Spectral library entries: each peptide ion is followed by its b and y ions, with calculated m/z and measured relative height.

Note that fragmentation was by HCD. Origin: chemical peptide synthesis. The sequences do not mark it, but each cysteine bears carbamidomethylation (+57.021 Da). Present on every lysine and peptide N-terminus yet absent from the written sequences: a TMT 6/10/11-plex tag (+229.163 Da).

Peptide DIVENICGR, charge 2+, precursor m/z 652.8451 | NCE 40
175.119  35 (y1)
232.140  16 (y2)
345.197  100 (b1)
392.171  12 (y3)
458.281  47 (b2)
505.255  7 (y4)
557.350  37 (b3)
619.298  20 (y5)
686.392  37 (b4)
748.341  8 (y6)
800.435  37 (b5)
847.409  11 (y7)
913.519  5 (b6)
960.493  20 (y8)

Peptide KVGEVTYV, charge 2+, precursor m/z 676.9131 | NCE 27
281.150  12 (y2)
382.197  4 (y3)
436.784  20 (b4^2)
486.318  34 (b5^2)
536.842  84 (b6^2)
587.428  4 (b1)
618.374  100 (b7^2)
686.497  2 (b2)
872.561  2 (b4)
971.629  5 (b5)
1072.677  4 (b6)

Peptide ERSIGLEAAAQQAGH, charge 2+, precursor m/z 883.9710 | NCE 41
156.077  100 (y1)
213.098  50 (y2)
284.135  17 (y3)
359.213  5 (b1)
507.793  22 (b7^2)
515.314  6 (b2)
543.311  26 (b8^2)
578.830  31 (b9^2)
602.346  3 (b3)
614.348  16 (b10^2)
678.378  10 (b11^2)
742.407  6 (b12^2)
772.451  4 (b5)
885.536  3 (b6)
1014.578  15 (b7)
1085.615  7 (b8)
1156.652  8 (b9)
1227.689  7 (b10)
1355.748  7 (b11)